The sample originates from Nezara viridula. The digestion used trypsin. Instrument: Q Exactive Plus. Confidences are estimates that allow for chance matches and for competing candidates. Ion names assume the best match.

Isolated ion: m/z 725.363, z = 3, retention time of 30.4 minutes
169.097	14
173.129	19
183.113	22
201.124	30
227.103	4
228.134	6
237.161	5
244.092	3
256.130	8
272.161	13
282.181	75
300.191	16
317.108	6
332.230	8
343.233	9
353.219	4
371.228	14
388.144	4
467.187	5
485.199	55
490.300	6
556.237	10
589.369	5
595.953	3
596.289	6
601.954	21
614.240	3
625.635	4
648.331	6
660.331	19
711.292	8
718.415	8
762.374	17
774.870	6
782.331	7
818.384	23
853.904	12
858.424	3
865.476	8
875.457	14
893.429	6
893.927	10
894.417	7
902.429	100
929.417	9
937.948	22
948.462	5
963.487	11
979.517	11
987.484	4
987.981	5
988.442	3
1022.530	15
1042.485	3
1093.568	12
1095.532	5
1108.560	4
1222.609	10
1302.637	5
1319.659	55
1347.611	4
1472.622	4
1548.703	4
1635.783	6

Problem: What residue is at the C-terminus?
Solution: The residue is lysine (K).

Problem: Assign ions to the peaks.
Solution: internal AP = 169.097; a2 = 173.129; b2-H2O = 183.113; b2 = 201.124; internal PE = 227.103; internal LN = 228.134; internal PAS = 256.130; internal TVA = 272.161; b3-H2O = 282.181; b3 = 300.191; internal NSD = 317.108; y3 = 332.230; a4 = 343.233; b4-H2O = 353.219; b4 = 371.228; internal PASGGD = 485.199; y19^3+ = 625.635; y6 = 648.331; y12^2+ = 660.331; y7 = 762.374; y15^2+ = 774.870; y16^2+ = 818.384; y17^2+ = 853.904; y8-NH3 = 858.424; y8 = 875.457; y18-H2O^2+ = 893.429; y18-H2O^2+ isotope = 893.927; y18^2+ = 902.429; y19^2+ = 937.948; y20^2+ = 987.484; y20^2+ isotope = 987.981; y9 = 1022.530; y10 = 1093.568; y11 = 1222.609; y12-NH3 = 1302.637; y12 = 1319.659

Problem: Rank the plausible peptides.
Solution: VTVAPASGGDPEAFLNNSDGKK
Assignment confidence: 99%